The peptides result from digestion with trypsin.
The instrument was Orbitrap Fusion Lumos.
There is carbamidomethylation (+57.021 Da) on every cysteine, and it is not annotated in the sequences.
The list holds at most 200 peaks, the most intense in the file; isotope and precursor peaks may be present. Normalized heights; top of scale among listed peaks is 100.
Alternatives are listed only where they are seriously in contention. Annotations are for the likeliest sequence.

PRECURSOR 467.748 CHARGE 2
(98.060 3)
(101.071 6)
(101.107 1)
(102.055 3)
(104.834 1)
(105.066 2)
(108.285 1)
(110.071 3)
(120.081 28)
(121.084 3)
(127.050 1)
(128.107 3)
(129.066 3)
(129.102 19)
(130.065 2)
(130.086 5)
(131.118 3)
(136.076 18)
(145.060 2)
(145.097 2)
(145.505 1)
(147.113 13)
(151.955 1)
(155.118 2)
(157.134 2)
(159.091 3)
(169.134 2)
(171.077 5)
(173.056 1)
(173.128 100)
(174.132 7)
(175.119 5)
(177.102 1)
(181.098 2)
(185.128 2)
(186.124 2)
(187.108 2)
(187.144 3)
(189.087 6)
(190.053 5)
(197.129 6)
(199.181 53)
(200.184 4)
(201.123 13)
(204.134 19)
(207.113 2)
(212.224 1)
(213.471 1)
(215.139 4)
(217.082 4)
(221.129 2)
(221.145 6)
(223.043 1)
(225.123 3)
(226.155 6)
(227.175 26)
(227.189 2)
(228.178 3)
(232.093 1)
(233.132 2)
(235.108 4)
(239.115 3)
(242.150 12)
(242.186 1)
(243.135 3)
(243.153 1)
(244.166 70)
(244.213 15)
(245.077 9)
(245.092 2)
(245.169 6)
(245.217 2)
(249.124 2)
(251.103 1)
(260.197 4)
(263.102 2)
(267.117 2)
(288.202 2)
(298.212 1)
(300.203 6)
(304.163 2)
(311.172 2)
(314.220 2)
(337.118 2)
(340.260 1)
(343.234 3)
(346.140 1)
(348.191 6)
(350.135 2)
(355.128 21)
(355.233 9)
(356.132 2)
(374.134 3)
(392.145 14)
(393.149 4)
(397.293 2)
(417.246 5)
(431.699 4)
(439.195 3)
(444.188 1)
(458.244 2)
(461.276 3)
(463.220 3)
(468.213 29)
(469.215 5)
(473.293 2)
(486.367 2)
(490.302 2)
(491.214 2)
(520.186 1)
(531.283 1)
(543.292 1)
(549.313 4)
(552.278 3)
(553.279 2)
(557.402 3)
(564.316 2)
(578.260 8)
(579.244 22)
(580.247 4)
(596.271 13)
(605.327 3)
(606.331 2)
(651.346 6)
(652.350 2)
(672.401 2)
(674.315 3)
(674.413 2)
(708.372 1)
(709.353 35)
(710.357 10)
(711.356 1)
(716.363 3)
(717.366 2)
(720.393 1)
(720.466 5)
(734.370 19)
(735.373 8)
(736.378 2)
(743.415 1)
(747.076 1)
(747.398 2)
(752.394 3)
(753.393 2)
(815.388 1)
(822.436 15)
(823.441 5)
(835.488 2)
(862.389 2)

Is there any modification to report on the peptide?
No.

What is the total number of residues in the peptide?
8 amino acid residues.

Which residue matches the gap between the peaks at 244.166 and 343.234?
The difference is 99.068, which corresponds to valine (V), residue mass 99.068.

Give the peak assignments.
y_1 147.11; y_2 244.17; y_3 343.23; y_4 490.30; y_5 605.33; y_6 734.37; b_2 201.12; y_1-H2O 129.10; y_1-NH3 130.09; y_2-H2O 226.16; y_6-H2O 716.36; a_2 173.13; int(EDF-H2O) 374.13; int(EDF) 392.15; int(EDFV) 491.21; imm. K 101.11; imm. E 102.06; imm. F 120.08; imm. F isotope 121.08; a_2 isotope 174.13; int(EDF) isotope 393.15; y_5 isotope 606.33; y_6-H2O isotope 717.37; y_6 isotope 735.37; y_6 2nd isotope 736.38

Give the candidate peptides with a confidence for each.
SIEDFVPK
Match confidence: 99%

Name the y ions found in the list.
y1, y2, y3, y4, y5 and y6.